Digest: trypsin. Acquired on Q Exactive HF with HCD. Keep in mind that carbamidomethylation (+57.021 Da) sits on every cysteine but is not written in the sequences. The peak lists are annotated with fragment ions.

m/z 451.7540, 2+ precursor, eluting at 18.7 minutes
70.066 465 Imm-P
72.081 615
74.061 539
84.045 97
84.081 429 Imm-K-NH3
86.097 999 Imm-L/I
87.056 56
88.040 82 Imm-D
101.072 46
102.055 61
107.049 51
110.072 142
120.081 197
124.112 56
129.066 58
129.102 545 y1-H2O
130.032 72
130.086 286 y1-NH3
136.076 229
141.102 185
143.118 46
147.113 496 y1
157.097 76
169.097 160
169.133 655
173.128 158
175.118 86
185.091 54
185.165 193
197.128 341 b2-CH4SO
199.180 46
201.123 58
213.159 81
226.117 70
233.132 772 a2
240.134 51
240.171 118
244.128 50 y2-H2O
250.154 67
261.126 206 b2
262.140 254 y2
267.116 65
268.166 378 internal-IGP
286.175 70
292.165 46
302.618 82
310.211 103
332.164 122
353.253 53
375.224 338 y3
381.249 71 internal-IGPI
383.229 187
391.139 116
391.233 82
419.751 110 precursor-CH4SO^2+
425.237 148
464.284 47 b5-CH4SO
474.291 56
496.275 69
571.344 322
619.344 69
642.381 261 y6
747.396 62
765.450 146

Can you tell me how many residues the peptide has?
Length: 8 residues.

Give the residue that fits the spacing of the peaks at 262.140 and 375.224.
A gap of 113.084 fits leucine or isoleucine (L/I), residue mass 113.084.

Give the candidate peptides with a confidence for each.
M[+15.9949]IGPIIDK
Match confidence: 95%

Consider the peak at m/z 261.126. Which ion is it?
The peak at m/z 261.126 is assigned to b2, which represents the first 2 residues (MI), charge 1+.

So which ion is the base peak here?
m/z 86.097 represents Imm-L/I, namely the immonium ion of leucine or isoleucine.

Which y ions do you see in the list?
y1, y2, y3 and y6.

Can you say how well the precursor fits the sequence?
The error is -0.9 ppm relative to the theoretical m/z of 451.7544.